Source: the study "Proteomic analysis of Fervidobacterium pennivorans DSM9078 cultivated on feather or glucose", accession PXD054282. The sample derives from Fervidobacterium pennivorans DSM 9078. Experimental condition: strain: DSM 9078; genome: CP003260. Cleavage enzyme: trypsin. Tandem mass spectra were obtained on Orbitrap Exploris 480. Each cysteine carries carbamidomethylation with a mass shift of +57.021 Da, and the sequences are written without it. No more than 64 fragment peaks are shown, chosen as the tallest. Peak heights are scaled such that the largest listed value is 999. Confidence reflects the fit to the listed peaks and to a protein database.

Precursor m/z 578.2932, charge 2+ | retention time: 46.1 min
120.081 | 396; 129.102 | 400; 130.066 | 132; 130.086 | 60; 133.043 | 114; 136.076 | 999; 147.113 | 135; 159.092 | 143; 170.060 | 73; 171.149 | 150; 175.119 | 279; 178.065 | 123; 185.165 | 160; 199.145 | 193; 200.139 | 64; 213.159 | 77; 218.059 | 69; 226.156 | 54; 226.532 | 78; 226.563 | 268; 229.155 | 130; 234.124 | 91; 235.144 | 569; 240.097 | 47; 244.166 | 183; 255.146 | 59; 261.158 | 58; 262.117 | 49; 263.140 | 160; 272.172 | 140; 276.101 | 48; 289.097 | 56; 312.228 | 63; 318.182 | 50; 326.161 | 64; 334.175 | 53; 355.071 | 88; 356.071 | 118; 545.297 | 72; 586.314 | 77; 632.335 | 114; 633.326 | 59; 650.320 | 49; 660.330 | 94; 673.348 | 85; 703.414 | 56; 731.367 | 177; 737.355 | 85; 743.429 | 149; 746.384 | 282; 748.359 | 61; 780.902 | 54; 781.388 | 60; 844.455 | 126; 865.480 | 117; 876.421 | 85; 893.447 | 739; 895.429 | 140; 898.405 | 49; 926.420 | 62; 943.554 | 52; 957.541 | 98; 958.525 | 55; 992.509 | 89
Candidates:
- YVFNSQIER - 0.99
Mods: none; Molecular formula: C52H78N14O16; Explained intensity: 43%; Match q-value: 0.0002; Protein match: Diguanylate cyclase (GGDEF) domain-containing protein (Ferpe_0273, H9UA71); Protein positions: 354-362; Protein's organism: Fervidobacterium pennivorans; Residues whose order the peaks leave open: Q6-E8
Peak identities: 120.081 [imm F], 136.076 [imm Y], 175.119 [y1], 234.124 [int. FN-CO], 235.144 [a2], 262.117 [int. FN], 263.140 [b2], 545.297 [y4], 632.335 [y5], 746.384 [y6], 876.421 [y7-NH3], 893.447 [y7], 992.509 [y8]
Probably mixed in: VVILATGTEPR [z=2] - 199.145 [b2], 272.172 [y2], 312.228 [b3], 660.330 [y6], 731.367 [y7], 844.455 [y8], 957.541 [y9]